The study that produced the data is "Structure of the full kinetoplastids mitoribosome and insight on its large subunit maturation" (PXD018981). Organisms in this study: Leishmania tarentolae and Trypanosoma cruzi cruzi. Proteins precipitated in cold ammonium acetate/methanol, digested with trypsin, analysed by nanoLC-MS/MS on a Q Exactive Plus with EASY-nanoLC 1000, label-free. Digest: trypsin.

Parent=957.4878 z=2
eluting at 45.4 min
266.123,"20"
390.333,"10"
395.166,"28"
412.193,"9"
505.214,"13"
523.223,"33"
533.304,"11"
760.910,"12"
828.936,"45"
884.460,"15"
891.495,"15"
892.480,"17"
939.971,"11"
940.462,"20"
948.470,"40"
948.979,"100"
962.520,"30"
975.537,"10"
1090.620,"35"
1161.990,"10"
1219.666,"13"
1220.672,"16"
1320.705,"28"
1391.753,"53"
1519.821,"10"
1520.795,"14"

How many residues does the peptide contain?
It contains 18 residues.

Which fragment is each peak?
266.12 internal-QH; 395.17 b3; 505.21 b4-18; 523.22 b4; 533.30 y5; 828.94 y16^2+; 884.46 y17-17^2+; 891.50 y9; 948.47 parent-18^2+; 948.98 parent-17^2+; 962.52 y10; 1090.62 y11; 1219.67 y12; 1220.67 y12 iso1; 1320.71 y13; 1391.75 y14; 1519.82 y15

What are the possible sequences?
EQHQATEKASGLTATVSR (99%)